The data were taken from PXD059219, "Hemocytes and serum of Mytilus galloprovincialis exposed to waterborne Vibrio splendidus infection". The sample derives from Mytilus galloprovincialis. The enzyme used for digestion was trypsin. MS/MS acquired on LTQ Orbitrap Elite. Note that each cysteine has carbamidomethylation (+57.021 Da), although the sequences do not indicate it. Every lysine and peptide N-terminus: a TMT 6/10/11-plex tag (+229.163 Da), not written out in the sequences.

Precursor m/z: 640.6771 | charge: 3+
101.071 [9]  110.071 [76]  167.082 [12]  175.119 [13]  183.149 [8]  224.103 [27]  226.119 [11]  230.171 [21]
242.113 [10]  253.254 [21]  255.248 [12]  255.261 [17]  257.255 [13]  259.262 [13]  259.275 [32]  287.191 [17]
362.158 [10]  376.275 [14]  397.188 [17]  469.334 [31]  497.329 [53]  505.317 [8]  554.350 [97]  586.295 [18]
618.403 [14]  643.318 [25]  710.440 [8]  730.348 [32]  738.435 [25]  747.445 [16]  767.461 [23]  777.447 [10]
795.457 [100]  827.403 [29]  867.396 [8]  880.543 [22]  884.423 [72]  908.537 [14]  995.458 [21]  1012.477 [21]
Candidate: GPIGPSGIQGPSGPQGER, probability 0.99
Chemical formula: C79[13C]4H135N24[15N]O27
Calculated mass: 1919.0064 Da
Explained intensity: 72%
Source protein: Collagen, type I, alpha (MGAL_10B045976, A0A8B6F890)
Organism: Mytilus galloprovincialis
Observed mass: 1919.009 Da
Marked peaks:
| m/z | ion |
|---|---|
| 101.07 | imm Q |
| 175.12 | y1 |
| 224.10 | internal-GPS-H2O |
| 226.12 | internal-PQ |
| 230.17 | whole tag |
| 242.11 | internal-GPS |
| 287.19 | b1 |
| 469.33 | a3 |
| 497.33 | b3 |
| 554.35 | b4 |
| 586.30 | y5 |
| 643.32 | y6 |
| 710.44 | a6 |
| 730.35 | y7 |
| 738.44 | b6 |
| 767.46 | a7 |
| 777.45 | b7-H2O |
| 795.46 | b7 |
| 827.40 | y8 |
| 867.40 | y9-NH3 |
| 880.54 | a8 |
| 884.42 | y9 |
| 908.54 | b8 |
| 995.46 | y10-NH3 |
| 1012.48 | y10 |